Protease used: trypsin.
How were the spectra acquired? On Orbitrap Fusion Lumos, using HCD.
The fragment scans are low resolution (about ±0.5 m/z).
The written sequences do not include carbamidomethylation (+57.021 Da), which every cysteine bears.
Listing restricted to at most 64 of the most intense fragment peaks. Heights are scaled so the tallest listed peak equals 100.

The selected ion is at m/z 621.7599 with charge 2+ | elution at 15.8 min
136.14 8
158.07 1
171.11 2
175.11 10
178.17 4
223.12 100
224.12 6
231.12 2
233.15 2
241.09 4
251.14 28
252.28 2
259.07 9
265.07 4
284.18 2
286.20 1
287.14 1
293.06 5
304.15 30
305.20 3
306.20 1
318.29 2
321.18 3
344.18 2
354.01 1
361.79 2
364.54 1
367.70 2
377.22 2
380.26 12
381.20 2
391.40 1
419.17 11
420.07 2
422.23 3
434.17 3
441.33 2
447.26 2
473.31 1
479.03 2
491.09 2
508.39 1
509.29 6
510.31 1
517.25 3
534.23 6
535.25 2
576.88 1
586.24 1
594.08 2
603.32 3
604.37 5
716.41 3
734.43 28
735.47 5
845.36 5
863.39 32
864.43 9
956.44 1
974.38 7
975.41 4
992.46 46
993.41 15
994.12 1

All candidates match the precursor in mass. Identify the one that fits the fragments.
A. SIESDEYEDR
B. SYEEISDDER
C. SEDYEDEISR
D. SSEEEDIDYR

Option B, SYEEISDDER.

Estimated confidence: 0.99
Assignments:
a2: 223.12
y8: 992.46
y7: 863.39
y2: 304.15
y6: 734.43
b2: 251.14
y8 M+1: 993.41
b3: 380.26
y3: 419.17
y1: 175.11
y7 M+1: 864.43
imm Y: 136.14
y8-H2O: 974.38
b4: 509.29
y4: 534.23
y6 M+1: 735.47
y7-H2O: 845.36
y5-H2O: 603.32
y4-NH3: 517.25
y6-H2O: 716.41
y3 M+1: 420.07
y4 M+1: 535.25
b3 M+1: 381.20
b4 M+1: 510.31